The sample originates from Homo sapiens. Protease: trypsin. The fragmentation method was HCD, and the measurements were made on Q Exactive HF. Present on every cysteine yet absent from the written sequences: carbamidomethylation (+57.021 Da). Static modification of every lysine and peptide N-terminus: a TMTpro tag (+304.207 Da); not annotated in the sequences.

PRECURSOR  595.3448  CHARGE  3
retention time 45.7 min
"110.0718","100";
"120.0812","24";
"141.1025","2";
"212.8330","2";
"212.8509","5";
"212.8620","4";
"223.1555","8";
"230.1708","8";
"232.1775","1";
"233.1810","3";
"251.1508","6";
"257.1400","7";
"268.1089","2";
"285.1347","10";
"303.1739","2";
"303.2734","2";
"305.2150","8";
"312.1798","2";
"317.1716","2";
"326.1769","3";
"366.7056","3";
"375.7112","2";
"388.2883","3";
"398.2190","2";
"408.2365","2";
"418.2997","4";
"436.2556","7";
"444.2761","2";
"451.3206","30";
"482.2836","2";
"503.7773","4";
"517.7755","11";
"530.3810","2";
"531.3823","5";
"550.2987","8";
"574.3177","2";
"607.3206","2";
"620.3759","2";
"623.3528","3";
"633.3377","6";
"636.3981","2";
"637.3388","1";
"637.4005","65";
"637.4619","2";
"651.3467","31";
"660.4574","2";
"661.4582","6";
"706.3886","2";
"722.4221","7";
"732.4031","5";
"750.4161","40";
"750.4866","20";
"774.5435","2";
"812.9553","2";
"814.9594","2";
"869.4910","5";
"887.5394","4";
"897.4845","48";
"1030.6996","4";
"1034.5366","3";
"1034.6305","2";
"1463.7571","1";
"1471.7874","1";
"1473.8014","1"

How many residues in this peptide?
A total of 9 residues.

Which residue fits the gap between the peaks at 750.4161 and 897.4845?
The difference is 147.0684, which corresponds to phenylalanine (F), residue mass 147.0684.

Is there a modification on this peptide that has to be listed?
Nope.

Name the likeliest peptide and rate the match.
MNTVFHIWK
Assignment confidence: 0.99

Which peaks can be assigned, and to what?
mz,ion
110.0718,H immonium
120.0812,F immonium
223.1555,internal HI-CO
251.1508,internal HI
257.1400,internal FH-CO
285.1347,internal FH
305.2150,whole tag
398.2190,internal FHI
436.2556,b1+
444.2761,y4++
451.3206,y1+
517.7755,b6++
550.2987,b2+
574.3177,b7++
620.3759,y2-NH3+
623.3528,a3+
633.3377,b3-H2O+
637.4005,y2+
651.3467,b3+
722.4221,a4+
732.4031,b4-H2O+
750.4161,b4+
750.4866,y3+
869.4910,a5+
887.5394,y4+
897.4845,b5+
1034.5366,b6+

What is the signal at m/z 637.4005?
m/z 637.4005, ion y2+, the last 2 residues (WK), charge 1+.

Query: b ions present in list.
b1, b2, b3, b4, b5, b6 and b7.

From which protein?
Protein NipSnap homolog 3A (NIPSNAP3A, Q9UFN0), residues 81 to 89.

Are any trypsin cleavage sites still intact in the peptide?
None were missed.